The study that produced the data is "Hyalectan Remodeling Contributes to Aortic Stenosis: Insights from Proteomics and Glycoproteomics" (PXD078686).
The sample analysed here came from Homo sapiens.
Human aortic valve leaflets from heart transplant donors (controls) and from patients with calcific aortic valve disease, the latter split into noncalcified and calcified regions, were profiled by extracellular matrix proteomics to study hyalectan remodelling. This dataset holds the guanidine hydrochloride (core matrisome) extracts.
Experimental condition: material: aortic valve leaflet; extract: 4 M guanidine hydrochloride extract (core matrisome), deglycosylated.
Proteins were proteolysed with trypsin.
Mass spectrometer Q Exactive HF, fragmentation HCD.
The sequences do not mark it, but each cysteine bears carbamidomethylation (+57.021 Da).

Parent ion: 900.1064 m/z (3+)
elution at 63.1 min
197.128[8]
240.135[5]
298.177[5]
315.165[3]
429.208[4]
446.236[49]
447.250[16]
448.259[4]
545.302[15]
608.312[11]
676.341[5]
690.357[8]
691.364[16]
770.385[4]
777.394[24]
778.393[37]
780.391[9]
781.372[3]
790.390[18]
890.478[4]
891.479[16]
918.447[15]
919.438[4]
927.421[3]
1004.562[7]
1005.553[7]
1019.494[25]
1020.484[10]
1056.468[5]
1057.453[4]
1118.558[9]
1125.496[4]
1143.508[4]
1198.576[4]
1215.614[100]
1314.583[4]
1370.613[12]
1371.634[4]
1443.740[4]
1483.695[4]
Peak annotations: 197.128 int. PV, 240.135 b2-18, 298.177 int. PVT, 315.165 int. SIN, 429.208 y4-17, 446.236 y4, 545.302 y5, 608.312 y11^2, 676.341 y6, 790.390 y7, 918.447 y8, 1019.494 y9, 1056.468 b9, 1118.558 y10, 1125.496 b10-18, 1143.508 b10, 1198.576 y11-17, 1215.614 y11, 1370.613 b12, 1483.695 b13
Top candidate: EKFSDASYQSINIPVTQNMVPSSR (prob. 90%)
Chemical formula: C116H184N32O40S | Calculated monoisotopic mass: 2697.3068 Da | Explained intensity: 62% | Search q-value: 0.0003 | Precursor neutral mass: 2697.297 Da | Order not shown by the fragments: E1-Q9, I11-N12, P21-R24